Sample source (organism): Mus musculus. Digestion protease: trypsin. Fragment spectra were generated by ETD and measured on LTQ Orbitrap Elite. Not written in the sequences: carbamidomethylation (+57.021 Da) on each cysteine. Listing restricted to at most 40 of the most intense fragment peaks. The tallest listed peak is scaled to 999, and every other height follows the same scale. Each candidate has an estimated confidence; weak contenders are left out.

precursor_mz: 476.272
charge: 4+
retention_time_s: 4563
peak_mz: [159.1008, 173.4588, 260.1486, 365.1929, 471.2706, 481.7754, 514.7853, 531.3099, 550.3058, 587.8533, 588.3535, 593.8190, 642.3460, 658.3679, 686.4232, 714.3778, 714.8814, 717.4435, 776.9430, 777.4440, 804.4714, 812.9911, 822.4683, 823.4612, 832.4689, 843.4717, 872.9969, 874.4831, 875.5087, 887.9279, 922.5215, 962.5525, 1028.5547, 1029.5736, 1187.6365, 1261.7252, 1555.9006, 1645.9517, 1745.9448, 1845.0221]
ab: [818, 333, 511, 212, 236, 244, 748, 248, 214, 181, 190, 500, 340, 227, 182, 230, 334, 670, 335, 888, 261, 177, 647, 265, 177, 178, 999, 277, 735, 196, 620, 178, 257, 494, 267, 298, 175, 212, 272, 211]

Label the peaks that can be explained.
658.3679 y5+, 159.1008 z1+, 260.1486 z2+, 642.3460 z5+, 365.1929 z6++, 471.2706 z8++, 1028.5547 z9+, 514.7853 z9++, 550.3058 z10++, 593.8190 z11++, 776.9430 z14++, 717.4435 c6+, 804.4714 c7+, 875.5087 c8+, 962.5525 c9+, 481.7754 c9++, 531.3099 c10++, 587.8533 c11++, 1261.7252 c12+, 822.4683 c15++, 872.9969 c16++, 843.4717 z7+H+, 1029.5736 z9+H+, 1187.6365 z11+H+, 588.3535 c11++ isotope

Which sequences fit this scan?
1. VAYRPISASVLSRPETR, high, 99%

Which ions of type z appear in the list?
z1, z2, z5, z6, z8, z9, z10, z11 and z14.

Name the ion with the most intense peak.
The annotation at m/z 872.9969 is c16++, which stands for the first 16 residues (VAYRPISASVLSRPET), charge 2+.